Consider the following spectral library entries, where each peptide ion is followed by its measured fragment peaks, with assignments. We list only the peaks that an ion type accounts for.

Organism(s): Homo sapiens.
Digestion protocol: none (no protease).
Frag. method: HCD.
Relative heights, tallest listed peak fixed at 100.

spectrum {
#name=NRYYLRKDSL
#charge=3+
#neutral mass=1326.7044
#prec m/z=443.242
mz[132.102]=28 = y1
mz[136.076]=31 = immonium Y
mz[201.124]=28 = y2-H2O
mz[219.134]=9 = y2
mz[254.125]=10 = b2-NH3
mz[271.152]=11 = b2
mz[434.214]=16 = b3
mz[437.239]=22 = precursor-H2O+++
mz[497.782]=17 = b7++
mz[546.288]=9 = b8-H2O++
mz[546.784]=26 = b8-NH3++
mz[555.297]=100 = b8++
mz[589.809]=24 = b9-H2O++
mz[590.307]=24 = b9-H2O++ 13C
mz[597.276]=17 = b4
mz[598.811]=44 = b9++
mz[601.333]=10 = y5-NH3
mz[849.427]=8 = b6-NH3
}
Confidence in the match: confident, 99%

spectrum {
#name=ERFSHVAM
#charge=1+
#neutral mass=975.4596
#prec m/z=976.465
mz[110.072]=29 = immonium H
mz[197.103]=7 = int. SH-CO
mz[207.087]=4 = int. SH-H2O
mz[209.140]=12 = int. HV-CO
mz[225.098]=12 = int. SH
mz[237.135]=22 = int. HV
mz[286.151]=22 = b2
mz[324.167]=11 = int. SHV
mz[354.156]=5 = int. FSH-H2O
mz[372.167]=16 = int. FSH
mz[395.203]=5 = int. SHVA
mz[405.224]=6 = a3
mz[433.221]=9 = b3
mz[457.223]=18 = y4
mz[471.234]=11 = int. FSHV
mz[492.257]=7 = a4
mz[503.226]=7 = b4-NH3
mz[520.253]=13 = b4
mz[544.255]=7 = y5
mz[629.318]=13 = a5
mz[640.284]=80 = b5-NH3
mz[657.311]=20 = b5
mz[691.331]=9 = y6
mz[728.385]=28 = a6
mz[739.353]=63 = b6-NH3
mz[756.380]=21 = b6
mz[799.421]=20 = a7
mz[809.403]=4 = b7-H2O
mz[810.390]=26 = b7-NH3
mz[827.415]=37 = b7
mz[830.395]=9 = y7-NH3
mz[847.425]=53 = y7
mz[958.456]=100 = precursor-H2O
mz[959.439]=49 = precursor-NH3
}
Confidence in the match: confident, 99%

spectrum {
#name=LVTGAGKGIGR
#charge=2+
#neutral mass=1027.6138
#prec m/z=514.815
mz[159.076]=3 = int. TG
mz[175.119]=3 = y1
mz[185.165]=53 = a2
mz[186.123]=2 = int. GK
mz[201.122]=3 = int. VT
mz[213.160]=24 = b2
mz[230.113]=2 = int. TGA
mz[232.139]=3 = y2
mz[314.207]=3 = b3
mz[329.704]=5 = y7++
mz[358.213]=12 = y8++
mz[399.733]=9 = y9-H2O++
mz[402.245]=12 = y4
mz[408.738]=70 = y9++
mz[449.268]=3 = y10-H2O++
mz[458.273]=16 = y10++
mz[505.812]=13 = precursor-H2O++
mz[530.343]=5 = y5
mz[587.364]=23 = y6
mz[658.399]=11 = y7
mz[715.421]=31 = y8
mz[799.444]=3 = y9-NH3
mz[816.469]=100 = y9
mz[915.539]=5 = y10
}
Confidence in the match: confident, 99%

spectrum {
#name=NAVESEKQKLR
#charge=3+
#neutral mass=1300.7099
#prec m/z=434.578
mz[158.092]=72 = a2
mz[175.119]=50 = y1
mz[186.087]=26 = b2
mz[336.730]=14 = y5++
mz[392.246]=22 = y6-H2O++
mz[416.298]=30 = y3
mz[428.909]=13 = precursor-NH3+++
mz[444.770]=59 = y7++
mz[500.282]=69 = y8-H2O++
mz[509.290]=100 = y8++
mz[544.359]=48 = y4
mz[558.824]=74 = y9++
mz[594.345]=34 = y10++
mz[672.459]=24 = y5
mz[801.500]=16 = y6
mz[888.540]=49 = y7
mz[1017.570]=17 = y8
}
Confidence in the match: confident, 99%

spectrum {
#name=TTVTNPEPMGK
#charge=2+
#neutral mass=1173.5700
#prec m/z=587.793
mz[130.086]=18 = y1-NH3
mz[173.128]=19 = int. TV-CO
mz[175.108]=40 = a2
mz[185.092]=38 = b2-H2O
mz[201.124]=24 = int. TV
mz[203.103]=38 = b2
mz[204.135]=30 = y2
mz[284.161]=63 = b3-H2O
mz[432.228]=100 = y4
mz[578.795]=16 = precursor-H2O++
mz[658.324]=92 = y6
mz[772.364]=33 = y7
mz[873.409]=75 = y8
mz[972.491]=39 = y9
}
Confidence in the match: confident, 99%

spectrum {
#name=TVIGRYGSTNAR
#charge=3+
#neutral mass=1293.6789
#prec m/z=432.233
mz[112.087]=2 = immonium R-NH3
mz[136.076]=7 = immonium Y
mz[158.092]=3 = y1-NH3
mz[173.129]=67 = a2
mz[175.119]=9 = y1
mz[183.113]=3 = b2-H2O
mz[201.124]=11 = b2
mz[327.212]=2 = int. IGR
mz[360.197]=2 = y3
mz[417.729]=3 = b8++
mz[461.250]=2 = y4
mz[491.247]=22 = y9++
mz[538.784]=5 = y10-H2O++
mz[539.275]=4 = y10-NH3++
mz[547.789]=100 = y10++
mz[597.324]=9 = y11++
mz[605.300]=7 = y6
mz[750.354]=3 = y7-H2O
mz[768.361]=8 = y7
mz[907.446]=3 = y8-NH3
mz[964.451]=7 = y9-NH3
}
Confidence in the match: confident, 99%